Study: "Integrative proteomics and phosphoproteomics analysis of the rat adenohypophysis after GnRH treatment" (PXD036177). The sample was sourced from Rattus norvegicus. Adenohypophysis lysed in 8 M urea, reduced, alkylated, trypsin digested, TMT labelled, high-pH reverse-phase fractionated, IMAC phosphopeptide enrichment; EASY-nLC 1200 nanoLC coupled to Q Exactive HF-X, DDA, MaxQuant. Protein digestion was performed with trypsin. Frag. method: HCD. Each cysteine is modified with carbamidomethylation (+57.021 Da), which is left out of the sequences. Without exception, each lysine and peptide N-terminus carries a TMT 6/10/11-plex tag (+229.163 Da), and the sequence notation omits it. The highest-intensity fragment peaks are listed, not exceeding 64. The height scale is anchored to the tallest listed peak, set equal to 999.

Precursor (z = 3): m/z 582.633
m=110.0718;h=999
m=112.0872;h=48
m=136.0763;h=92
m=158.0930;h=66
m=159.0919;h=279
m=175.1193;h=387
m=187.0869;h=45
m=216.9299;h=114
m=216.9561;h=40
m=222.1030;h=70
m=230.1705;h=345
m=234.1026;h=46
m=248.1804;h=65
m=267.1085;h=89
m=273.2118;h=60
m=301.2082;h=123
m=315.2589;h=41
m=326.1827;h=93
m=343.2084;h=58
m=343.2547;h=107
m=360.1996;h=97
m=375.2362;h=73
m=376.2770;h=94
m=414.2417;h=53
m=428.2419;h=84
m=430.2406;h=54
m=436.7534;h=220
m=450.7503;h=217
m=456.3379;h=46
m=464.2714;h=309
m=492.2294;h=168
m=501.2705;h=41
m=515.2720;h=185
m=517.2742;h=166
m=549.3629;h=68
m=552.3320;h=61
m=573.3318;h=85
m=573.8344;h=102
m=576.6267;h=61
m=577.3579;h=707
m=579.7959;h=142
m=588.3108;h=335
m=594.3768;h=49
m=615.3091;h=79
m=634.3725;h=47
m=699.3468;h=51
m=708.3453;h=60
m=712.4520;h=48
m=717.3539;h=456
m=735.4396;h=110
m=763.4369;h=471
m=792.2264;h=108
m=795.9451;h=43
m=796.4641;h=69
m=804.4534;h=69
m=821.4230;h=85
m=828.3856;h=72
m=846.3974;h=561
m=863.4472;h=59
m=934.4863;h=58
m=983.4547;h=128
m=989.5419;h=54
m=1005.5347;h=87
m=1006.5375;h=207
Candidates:
1. AYLWHEEASSPAR: 99%
Theoretical neutral mass: 1744.8736 Da
Matched intensity: 73%
Backbone bonds with an ion: 11 of 12
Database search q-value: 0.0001
Protein: Receptor-type tyrosine-protein phosphatase N2 (Ptprn2, Q63475)
Organism: Rattus norvegicus
Observed mass: 1744.877 Da
Order not shown by the fragments: P11-A12
Identified fragments: y1+ 175.1193 | y3+ 343.2084 | y4+ 430.2406 | y5+ 517.2742 | y6+ 588.3108 | y7+ 717.3539 | y8+ 846.3974 | y9+ 983.4547 | y9++ 492.2294 | b1+ 301.2082 | b2+ 464.2714 | b3+ 577.3579 | b4+ 763.4369 | b5++ 450.7503 | b6++ 515.2720 | b7++ 579.7959 | b8++ 615.3091 | y1-NH3+ 158.0930 | y3-NH3+ 326.1827 | y7-H2O+ 699.3468 | y8-H2O+ 828.3856 | a1+ 273.2118 | a3+ 549.3629 | a4+ 735.4396 | precursor-H2O+++ 576.6267 | internal-HE 267.1085 | Imm-H 110.0718 | Imm-R-NH3 112.0872 | Imm-Y 136.0763 | Imm-W 159.0919 | whole tag 230.1705